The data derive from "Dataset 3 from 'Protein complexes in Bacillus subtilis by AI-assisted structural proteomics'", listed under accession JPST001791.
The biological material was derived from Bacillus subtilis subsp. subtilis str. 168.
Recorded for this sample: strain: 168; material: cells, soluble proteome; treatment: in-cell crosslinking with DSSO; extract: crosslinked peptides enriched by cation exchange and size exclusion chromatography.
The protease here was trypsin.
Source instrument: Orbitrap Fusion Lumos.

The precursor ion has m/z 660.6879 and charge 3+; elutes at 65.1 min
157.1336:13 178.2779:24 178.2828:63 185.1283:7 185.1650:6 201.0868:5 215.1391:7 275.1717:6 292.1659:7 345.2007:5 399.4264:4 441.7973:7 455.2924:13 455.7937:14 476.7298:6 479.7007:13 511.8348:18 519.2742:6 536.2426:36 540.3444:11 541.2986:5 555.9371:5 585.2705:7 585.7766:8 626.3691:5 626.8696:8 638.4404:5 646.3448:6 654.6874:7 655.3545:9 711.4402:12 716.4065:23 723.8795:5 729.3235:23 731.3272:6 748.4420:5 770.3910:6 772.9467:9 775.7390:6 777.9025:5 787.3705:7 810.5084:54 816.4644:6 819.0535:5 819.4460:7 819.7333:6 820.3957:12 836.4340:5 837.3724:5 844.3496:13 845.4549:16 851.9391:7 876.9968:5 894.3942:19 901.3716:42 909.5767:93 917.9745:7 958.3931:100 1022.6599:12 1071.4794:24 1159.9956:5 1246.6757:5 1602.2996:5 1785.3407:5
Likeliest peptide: KLGIEGLVVIGGDGSYM(+15.99)GAK (90%)
Modifications: oxidation on M17 | Monoisotopic mass: 1979.0398 Da | Share of listed intensity explained: 60% | Bond coverage: 9 of 19 | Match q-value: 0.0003 | Species: Bacillus subtilis | Stretches of unproven order: K1-L7, G14-S15, Y16-M17, G18-K20
Explained peaks:
| m/z | ion |
|---|---|
| 275.17 | y3 |
| 585.27 | y5 |
| 729.32 | y7 |
| 844.35 | y8 |
| 901.37 | y9 |
| 958.39 | y10 |
| 479.70 | y10^2 |
| 1071.48 | y11 |
| 536.24 | y11^2 |
| 585.78 | y12^2 |
| 711.44 | b7 |
| 810.51 | b8 |
| 909.58 | b9 |
| 455.29 | b9^2 |
| 1022.66 | b10 |
| 511.83 | b10^2 |
| 540.34 | b11^2 |
| 626.37 | b13^2 |
| 837.37 | y9-64 |
| 894.39 | y10-64 |
| 917.97 | y19-17^2 |
| 654.69 | precursor-18^3 |
| 455.79 | b9^2 M+1 |